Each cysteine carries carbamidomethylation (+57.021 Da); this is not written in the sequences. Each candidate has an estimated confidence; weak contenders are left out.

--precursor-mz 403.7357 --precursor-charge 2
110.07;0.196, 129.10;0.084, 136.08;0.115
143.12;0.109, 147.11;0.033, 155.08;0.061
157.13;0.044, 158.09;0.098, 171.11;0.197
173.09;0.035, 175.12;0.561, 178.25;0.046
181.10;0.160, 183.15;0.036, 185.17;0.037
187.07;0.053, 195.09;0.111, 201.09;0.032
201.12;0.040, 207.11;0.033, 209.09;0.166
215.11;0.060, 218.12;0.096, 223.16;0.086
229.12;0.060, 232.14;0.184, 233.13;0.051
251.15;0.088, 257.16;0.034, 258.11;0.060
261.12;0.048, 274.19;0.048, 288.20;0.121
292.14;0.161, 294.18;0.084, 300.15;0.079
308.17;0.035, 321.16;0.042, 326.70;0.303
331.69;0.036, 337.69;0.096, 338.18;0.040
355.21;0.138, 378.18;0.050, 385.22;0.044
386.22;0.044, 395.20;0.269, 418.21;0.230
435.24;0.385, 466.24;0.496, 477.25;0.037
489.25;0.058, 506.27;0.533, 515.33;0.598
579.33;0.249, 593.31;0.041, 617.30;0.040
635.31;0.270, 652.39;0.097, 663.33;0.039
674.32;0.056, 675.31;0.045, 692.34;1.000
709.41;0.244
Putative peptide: PGHLGAVR - probable
Modifications: none
Monoisotopic mass: 805.4559 Da
Precursor error: +1.2 ppm
Share of listed intensity explained: 29%
Bonds covered: 5 of 7
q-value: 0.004
Cleavage: one end was not made by the enzyme
Ion assignments: imm. H at 110.07, b2 at 155.08, y1-17 at 158.09, y1 at 175.12, y2-17 at 257.16, y2 at 274.19, b3 at 292.14, int. GHL at 308.17, y6^2 at 326.70, y7^2 at 355.21, y4-17 at 385.22, y5 at 515.33, y6 at 652.39, y7 at 709.41

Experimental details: Derived from Moorella thermoacetica ATCC 39073. Conditions of this sample: strain: ATCC 39073. Protease used: trypsin. Recorded with HCD fragmentation (instrument: Orbitrap Fusion Lumos).